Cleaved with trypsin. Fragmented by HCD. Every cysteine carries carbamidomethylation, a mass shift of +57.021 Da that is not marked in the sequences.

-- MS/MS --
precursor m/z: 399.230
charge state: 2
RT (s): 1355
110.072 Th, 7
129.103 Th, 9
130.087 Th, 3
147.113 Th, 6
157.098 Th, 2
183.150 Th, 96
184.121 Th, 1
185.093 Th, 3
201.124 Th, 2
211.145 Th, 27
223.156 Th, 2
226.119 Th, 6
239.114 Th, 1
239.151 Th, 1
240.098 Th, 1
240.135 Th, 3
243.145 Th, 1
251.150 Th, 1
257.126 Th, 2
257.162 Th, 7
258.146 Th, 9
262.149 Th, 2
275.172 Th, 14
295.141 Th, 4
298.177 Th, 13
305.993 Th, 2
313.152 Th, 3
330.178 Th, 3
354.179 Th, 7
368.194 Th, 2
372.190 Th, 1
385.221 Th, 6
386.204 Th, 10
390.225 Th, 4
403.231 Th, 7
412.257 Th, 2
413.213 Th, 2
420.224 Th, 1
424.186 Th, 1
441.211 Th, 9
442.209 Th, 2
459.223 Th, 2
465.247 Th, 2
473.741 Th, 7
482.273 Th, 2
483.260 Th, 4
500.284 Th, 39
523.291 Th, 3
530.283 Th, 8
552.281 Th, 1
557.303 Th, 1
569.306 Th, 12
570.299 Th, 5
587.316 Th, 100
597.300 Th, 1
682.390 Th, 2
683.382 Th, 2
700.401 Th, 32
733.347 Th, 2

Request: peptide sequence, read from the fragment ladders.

Given a precursor m/z of 399.230 and a charge of 2+, the neutral mass equals 796.445 Da.

The y ions, taken from the C-terminus, build up from water plus a proton (19.018):
y1 147.113: +128.095 = K
y2 275.172: +128.059 = Q
y3 403.231: +128.059 = Q
y4 500.284: +97.053 = P
y5 587.316: +87.032 = S
y6 700.401: +113.085 = L/I
Delta (MH+ - last y): 97.05 = P

b ladder (N-terminus first), start = proton (1.007):
b2 211.145: +210.138 = a gap that fits L/I + P (order open)
b3 298.177: +87.032 = S
b5 523.291: +225.114 = a gap that fits P + Q (order open)
What remains between the final b ion and the whole peptide (MH+, less water)? 256.15 = a gap that fits K + Q (order open)

The match is the peptide PISPQQK. Its calculated mass is 796.444 Da. The steps do not tell L from I, so the letters chosen there are not shown by the ladders.

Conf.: firm, 99%
What each peak is: y(1)-H2O = 129.103; y(1)-NH3 = 130.087; y(1) = 147.113; int(SP-CO) = 157.098; a(2) = 183.150; int(SP) = 185.093; int(IS) = 201.124; b(2) = 211.145; int(PQ) = 226.119; int(QQ) = 257.126; y(2)-H2O = 257.162; y(2)-NH3 = 258.146; y(2) = 275.172; int(SPQ-H2O) = 295.141; b(3) = 298.177; int(SPQ) = 313.152; int(PQQ) = 354.179; y(3)-H2O = 385.221; y(3)-NH3 = 386.204; prec-H2O++ = 390.225; y(3) = 403.231; int(SPQQ) = 441.211; y(4)-H2O = 482.273; y(4)-NH3 = 483.260; y(4) = 500.284; b(5) = 523.291; y(5)-H2O = 569.306; y(5) = 587.316; y(6)-H2O = 682.390; y(6) = 700.401